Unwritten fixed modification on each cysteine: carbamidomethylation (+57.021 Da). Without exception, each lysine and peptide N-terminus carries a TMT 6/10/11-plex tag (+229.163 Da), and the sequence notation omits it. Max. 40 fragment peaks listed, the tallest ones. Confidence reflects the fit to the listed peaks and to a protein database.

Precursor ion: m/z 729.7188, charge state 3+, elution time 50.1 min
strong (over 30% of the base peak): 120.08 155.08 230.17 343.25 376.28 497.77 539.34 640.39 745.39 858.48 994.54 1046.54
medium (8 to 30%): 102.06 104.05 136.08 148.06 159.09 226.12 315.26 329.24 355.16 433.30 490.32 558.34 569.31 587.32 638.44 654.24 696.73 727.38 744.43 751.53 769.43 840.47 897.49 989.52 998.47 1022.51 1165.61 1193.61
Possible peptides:
1. IEN[+0.9840]GTIMGFPGAETYK: 98%
Elemental formula: C93[13C]8H157N19[15N]2O30S; Matched intensity: 82%
Peak identities: 102.06 -> immonium E; 104.05 -> immonium M; 120.08 -> immonium F; 136.08 -> immonium Y; 155.08 -> internal PG; 226.12 -> internal PGA; 230.17 -> tag ion; 315.26 -> a1; 343.25 -> b1; 355.16 -> internal PGAE; 376.28 -> y1; 497.77 -> y7^2; 539.34 -> y2; 569.31 -> b3-18; 587.32 -> b3; 640.39 -> y3; 727.38 -> b5-18; 745.39 -> b5; 769.43 -> y4; 840.47 -> y5; 858.48 -> b6; 897.49 -> y6; 989.52 -> b7; 994.54 -> y7; 1046.54 -> b8; 1165.61 -> a9; 1193.61 -> b9

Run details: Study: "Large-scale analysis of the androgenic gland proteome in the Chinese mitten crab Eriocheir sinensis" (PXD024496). The analysed material came from Eriocheir sinensis. Conditions of this sample: material: androgenic gland. Digestion was done with trypsin. Acquired on Q Exactive HF with HCD.